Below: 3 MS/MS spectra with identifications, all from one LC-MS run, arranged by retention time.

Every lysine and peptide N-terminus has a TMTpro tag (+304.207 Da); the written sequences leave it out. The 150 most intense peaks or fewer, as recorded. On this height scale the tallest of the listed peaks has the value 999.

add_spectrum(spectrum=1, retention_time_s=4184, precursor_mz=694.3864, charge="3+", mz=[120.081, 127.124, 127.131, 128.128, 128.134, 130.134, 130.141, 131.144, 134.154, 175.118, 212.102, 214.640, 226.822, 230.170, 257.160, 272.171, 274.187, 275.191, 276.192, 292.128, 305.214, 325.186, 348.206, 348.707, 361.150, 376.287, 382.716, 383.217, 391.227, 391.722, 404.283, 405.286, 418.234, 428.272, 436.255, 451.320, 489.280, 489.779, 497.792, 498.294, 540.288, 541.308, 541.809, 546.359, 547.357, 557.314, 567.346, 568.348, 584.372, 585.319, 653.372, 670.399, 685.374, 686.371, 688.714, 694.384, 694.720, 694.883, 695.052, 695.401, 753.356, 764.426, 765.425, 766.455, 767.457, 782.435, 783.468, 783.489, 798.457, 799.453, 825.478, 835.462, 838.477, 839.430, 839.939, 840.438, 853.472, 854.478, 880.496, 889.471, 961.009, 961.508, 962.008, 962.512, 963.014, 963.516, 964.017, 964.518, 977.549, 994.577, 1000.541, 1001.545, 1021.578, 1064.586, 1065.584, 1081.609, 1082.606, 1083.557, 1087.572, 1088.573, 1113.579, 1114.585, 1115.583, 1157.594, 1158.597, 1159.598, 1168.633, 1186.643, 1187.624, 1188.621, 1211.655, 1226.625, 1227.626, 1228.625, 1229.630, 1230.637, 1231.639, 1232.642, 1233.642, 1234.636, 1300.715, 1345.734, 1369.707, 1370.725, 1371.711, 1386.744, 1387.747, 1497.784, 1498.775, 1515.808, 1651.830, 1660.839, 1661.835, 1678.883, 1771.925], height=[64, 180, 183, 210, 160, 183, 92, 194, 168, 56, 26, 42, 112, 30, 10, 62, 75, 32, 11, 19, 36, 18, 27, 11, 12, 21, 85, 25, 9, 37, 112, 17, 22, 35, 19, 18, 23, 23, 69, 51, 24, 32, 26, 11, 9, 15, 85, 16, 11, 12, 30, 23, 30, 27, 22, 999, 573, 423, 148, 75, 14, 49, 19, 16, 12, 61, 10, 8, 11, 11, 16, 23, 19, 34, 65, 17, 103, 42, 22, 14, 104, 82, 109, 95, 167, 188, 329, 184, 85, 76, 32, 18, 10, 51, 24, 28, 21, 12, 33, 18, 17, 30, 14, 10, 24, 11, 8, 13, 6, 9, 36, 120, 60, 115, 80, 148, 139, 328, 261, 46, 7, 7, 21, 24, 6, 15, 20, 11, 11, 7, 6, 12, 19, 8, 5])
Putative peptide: VYQSAFSPNLLERPR
Confidence: confident, 99%
Mods: only the fixed ones
Share of listed intensity explained: 55%
Cleavages seen: 13 of 14
Annotation: 175.118 = y1; 272.171 = y2; 428.272 = y3; 214.640 = y3^2+; 557.314 = y4; 670.399 = y5; 783.489 = y6; 994.577 = y8; 497.792 = y8^2+; 1081.609 = y9; 541.308 = y9^2+; 1386.744 = y12; 839.430 = y14^2+; 404.283 = b1; 567.346 = b2; 782.435 = b4; 853.472 = b5; 1000.541 = b6; 1087.572 = b7; 540.288 = y4-17; 653.372 = y5-17; 766.455 = y6-17; 880.496 = y7-17; 977.549 = y8-17; 489.280 = y8-17^2+; 1064.586 = y9-17; 1211.655 = y10-17; 1497.784 = y13-17; 1660.839 = y14-17; 764.426 = b4-18; 835.462 = b5-18; 376.287 = a1; 825.478 = a5; 688.714 = precursor-17^3+; 694.384 = precursor^3+; 325.186 = int(PNL); 120.081 = imm. F; 305.214 = intact tag; 127.124 = tag reporter; 127.131 = tag reporter; 128.128 = tag reporter; 128.134 = tag reporter; 130.134 = tag reporter; 130.141 = tag reporter; 131.144 = tag reporter; 134.154 = tag reporter; 405.286 = b1 isotope; 489.779 = y8-17^2+ isotope; 498.294 = y8^2+ isotope; 541.809 = y9^2+ isotope; 568.348 = b2 isotope; 694.720 = precursor^3+ isotope; 695.052 = precursor^3+ 2nd isotope; 765.425 = b4-18 isotope; 767.457 = y6-17 isotope; 839.939 = y14^2+ isotope; 840.438 = y14^2+ 2nd isotope; 854.478 = b5 isotope; 1001.545 = b6 isotope; 1065.584 = y9-17 isotope; 1082.606 = y9 isotope; 1088.573 = b7 isotope; 1387.747 = y12 isotope; 1498.775 = y13-17 isotope; 1661.835 = y14-17 isotope

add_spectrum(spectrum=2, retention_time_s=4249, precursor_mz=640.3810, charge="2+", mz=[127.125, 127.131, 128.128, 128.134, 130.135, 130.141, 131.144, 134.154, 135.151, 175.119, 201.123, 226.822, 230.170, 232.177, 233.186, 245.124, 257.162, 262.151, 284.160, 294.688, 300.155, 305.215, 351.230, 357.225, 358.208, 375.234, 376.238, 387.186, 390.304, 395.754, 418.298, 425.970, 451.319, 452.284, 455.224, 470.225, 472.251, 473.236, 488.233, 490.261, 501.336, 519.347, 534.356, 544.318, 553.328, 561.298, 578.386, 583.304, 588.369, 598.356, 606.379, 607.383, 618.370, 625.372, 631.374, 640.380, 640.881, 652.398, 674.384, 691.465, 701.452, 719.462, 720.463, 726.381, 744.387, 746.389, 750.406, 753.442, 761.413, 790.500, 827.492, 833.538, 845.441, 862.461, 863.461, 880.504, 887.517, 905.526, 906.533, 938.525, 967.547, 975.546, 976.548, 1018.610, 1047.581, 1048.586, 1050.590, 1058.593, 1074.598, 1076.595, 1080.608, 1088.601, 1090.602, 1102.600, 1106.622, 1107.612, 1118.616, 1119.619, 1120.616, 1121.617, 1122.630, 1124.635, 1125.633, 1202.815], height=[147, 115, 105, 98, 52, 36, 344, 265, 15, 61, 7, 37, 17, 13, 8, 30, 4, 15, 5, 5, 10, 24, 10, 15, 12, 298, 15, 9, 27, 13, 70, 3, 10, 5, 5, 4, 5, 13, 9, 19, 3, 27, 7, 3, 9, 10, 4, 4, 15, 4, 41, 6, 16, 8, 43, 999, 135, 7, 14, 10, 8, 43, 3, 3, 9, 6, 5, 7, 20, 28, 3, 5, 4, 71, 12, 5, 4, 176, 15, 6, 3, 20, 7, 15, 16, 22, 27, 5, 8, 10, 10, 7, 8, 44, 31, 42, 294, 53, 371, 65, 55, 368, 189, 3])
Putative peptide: LTSLADLSR
Confidence: confident, 99%
Mods: only the fixed ones
Share of listed intensity explained: 65%
Cleavages seen: 8 of 8
Annotation: 175.119 = y1; 262.151 = y2; 375.234 = y3; 490.261 = y4; 561.298 = y5; 674.384 = y6; 761.413 = y7; 862.461 = y8; 418.298 = b1; 519.347 = b2; 606.379 = b3; 719.462 = b4; 790.500 = b5; 905.526 = b6; 1018.610 = b7; 245.124 = y2-17; 357.225 = y3-18; 358.208 = y3-17; 472.251 = y4-18; 473.236 = y4-17; 744.387 = y7-17; 845.441 = y8-17; 501.336 = b2-18; 588.369 = b3-18; 701.452 = b4-18; 887.517 = b6-18; 390.304 = a1; 578.386 = a3; 691.465 = a4; 631.374 = precursor-18^2+; 640.380 = precursor^2+; 201.123 = int(SL); 300.155 = int(LAD); 387.186 = int(SLAD); 305.215 = intact tag; 127.125 = tag reporter; 127.131 = tag reporter; 128.128 = tag reporter; 128.134 = tag reporter; 130.135 = tag reporter; 130.141 = tag reporter; 131.144 = tag reporter; 134.154 = tag reporter; 135.151 = tag reporter; 376.238 = y3 isotope; 607.383 = b3 isotope; 640.881 = precursor^2+ isotope; 720.463 = b4 isotope; 863.461 = y8 isotope; 906.533 = b6 isotope

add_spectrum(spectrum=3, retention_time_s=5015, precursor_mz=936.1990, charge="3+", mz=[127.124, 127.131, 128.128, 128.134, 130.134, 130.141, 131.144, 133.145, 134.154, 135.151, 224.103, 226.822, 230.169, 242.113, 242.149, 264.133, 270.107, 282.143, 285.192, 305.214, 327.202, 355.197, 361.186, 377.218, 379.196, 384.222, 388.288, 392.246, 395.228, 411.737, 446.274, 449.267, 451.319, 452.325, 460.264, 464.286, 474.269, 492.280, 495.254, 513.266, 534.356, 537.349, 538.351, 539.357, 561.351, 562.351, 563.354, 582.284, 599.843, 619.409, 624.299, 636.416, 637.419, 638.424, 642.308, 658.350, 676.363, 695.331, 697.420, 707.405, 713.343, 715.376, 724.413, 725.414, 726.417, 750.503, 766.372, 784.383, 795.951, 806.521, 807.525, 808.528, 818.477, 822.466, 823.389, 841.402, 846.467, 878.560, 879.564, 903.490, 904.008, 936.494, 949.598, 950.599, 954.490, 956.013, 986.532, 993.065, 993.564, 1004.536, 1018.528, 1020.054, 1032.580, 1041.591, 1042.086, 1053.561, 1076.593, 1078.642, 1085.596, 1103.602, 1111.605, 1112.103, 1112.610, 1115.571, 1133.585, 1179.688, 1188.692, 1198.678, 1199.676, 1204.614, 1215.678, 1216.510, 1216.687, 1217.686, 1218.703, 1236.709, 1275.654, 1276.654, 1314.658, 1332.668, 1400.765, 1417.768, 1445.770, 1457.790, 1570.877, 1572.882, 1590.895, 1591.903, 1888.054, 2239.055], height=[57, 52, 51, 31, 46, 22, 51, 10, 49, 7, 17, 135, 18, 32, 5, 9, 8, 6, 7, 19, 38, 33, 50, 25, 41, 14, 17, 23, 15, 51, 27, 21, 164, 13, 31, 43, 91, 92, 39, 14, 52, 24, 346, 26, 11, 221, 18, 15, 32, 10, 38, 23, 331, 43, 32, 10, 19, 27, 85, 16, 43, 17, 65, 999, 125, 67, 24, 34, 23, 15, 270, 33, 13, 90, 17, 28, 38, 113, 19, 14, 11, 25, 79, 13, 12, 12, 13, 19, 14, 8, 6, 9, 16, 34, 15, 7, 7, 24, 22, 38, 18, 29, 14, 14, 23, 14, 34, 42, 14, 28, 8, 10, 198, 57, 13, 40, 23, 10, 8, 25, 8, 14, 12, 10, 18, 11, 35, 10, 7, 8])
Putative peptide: SGLYPPPSLPSGLGTEAAGIVSK
Confidence: confident, 99%
Mods: only the fixed ones
Share of listed intensity explained: 75%
Cleavages seen: 20 of 22
Annotation: 451.319 = y1; 538.351 = y2; 637.419 = y3; 750.503 = y4; 807.525 = y5; 878.560 = y6; 949.598 = y7; 1078.642 = y8; 1179.688 = y9; 1236.709 = y10; 1590.895 = y14; 795.951 = y14^2+; 1888.054 = y17; 993.065 = y18^2+; 1041.591 = y19^2+; 392.246 = b1; 449.267 = b2; 562.351 = b3; 725.414 = b4; 822.466 = b5; 1103.602 = b8; 1216.687 = b9; 1400.765 = b11; 1457.790 = b12; 1570.877 = b13; 619.409 = y3-18; 1572.882 = y14-18; 1032.580 = y19-18^2+; 707.405 = b4-18; 1085.596 = b8-18; 1198.678 = b9-18; 534.356 = a3; 697.420 = a4; 1188.692 = a9; 224.103 = int(PSG-18); 242.113 = int(PSG); 242.149 = int(AGI); 264.133 = int(PPS-18); 282.143 = int(PPS); 355.197 = int(LPSG); 379.196 = int(PPPS); 395.228 = int(PPSL); 492.280 = int(PPPSL); 513.266 = int(PSGLGT); 305.214 = intact tag; 127.124 = tag reporter; 127.131 = tag reporter; 128.128 = tag reporter; 128.134 = tag reporter; 130.134 = tag reporter; 130.141 = tag reporter; 131.144 = tag reporter; 133.145 = tag reporter; 134.154 = tag reporter; 135.151 = tag reporter; 452.325 = y1 isotope; 539.357 = y2 isotope; 563.354 = b3 isotope; 638.424 = y3 isotope; 726.417 = b4 isotope; 808.528 = y5 isotope; 879.564 = y6 isotope; 950.599 = y7 isotope; 993.564 = y18^2+ isotope; 1042.086 = y19^2+ isotope; 1199.676 = b9-18 isotope; 1217.686 = b9 isotope; 1591.903 = y14 isotope

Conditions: Digestion of the proteins employed trypsin. Instrument of acquisition: Orbitrap Fusion Lumos.